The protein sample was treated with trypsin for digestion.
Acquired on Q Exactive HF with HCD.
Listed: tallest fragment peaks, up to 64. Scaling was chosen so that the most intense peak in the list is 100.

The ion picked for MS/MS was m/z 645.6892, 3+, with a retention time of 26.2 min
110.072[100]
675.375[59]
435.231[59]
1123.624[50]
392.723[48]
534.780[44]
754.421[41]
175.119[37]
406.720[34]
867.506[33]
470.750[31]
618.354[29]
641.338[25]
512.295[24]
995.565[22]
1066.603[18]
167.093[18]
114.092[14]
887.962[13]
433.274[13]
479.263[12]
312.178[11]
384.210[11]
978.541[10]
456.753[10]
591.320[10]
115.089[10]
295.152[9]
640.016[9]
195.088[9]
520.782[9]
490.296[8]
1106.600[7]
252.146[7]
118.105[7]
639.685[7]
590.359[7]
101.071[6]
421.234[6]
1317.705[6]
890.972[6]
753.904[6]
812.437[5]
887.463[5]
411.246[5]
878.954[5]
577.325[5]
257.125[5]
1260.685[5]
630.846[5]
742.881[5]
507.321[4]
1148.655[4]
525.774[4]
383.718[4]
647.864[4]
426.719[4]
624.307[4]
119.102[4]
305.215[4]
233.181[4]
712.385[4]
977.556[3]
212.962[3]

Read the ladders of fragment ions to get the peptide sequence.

The uncharged mass of the precursor at m/z 645.6892 (3+) is 1934.046 Da.

We read the y series from the C-terminus, starting from water plus a proton (19.018):
y1 175.119: +156.101 = R
y2 312.178: +137.059 = H
y3 411.246: +99.068 = V
y4 512.295: +101.049 = T
y5 641.338: +129.043 = E
y6 754.421: +113.083 = L/I
y7 867.506: +113.085 = L/I
y8 995.565: +128.059 = Q
y9 1066.603: +71.038 = A
y10 1123.624: +57.021 = G
y11 1260.685: +137.061 = H
y12 1317.705: +57.020 = G
From the last y ion up to MH+: 617.35 = an unread stretch

Here is the b series, read from the N-terminus and starting from a proton (1.007):
b1 433.274: +432.267 = Q with the terminal +304.21
b2 490.296: +57.022 = G
b3 618.354: +128.058 = Q
b4 675.375: +57.021 = G
b5 812.437: +137.062 = H

Peptide match (+304.21)-QGQGHGAQLLETVHR; calc. mass 1934.041 Da. The masses do not tell L from I, so that choice is not read from the ladders.

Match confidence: 0.99
Assignments: 101.071 (immonium Q), 110.072 (immonium H), 167.093 (internal GH-CO), 175.119 (y1), 195.088 (internal GH), 257.125 (internal GAQ), 295.152 (y2-NH3), 305.215 (tag ion), 312.178 (y2), 406.720 (b5++), 411.246 (y3), 426.719 (b6-NH3++), 433.274 (b1), 435.231 (b6++), 470.750 (b7++), 490.296 (b2), 512.295 (y4), 525.774 (b8-H2O++), 534.780 (b8++), 590.359 (a3), 591.320 (b9++), 618.354 (b3), 624.307 (y5-NH3), 630.846 (y11++), 639.685 (p-H2O+++), 640.016 (p-NH3+++), 641.338 (y5), 647.864 (b10++), 675.375 (b4), 712.385 (b11++), 753.904 (b12-H2O++), 754.421 (y6), 812.437 (b5), 867.506 (y7), 977.556 (y8-H2O), 978.541 (y8-NH3), 995.565 (y8), 1066.603 (y9), 1106.600 (y10-NH3), 1123.624 (y10), 1260.685 (y11), 1317.705 (y12)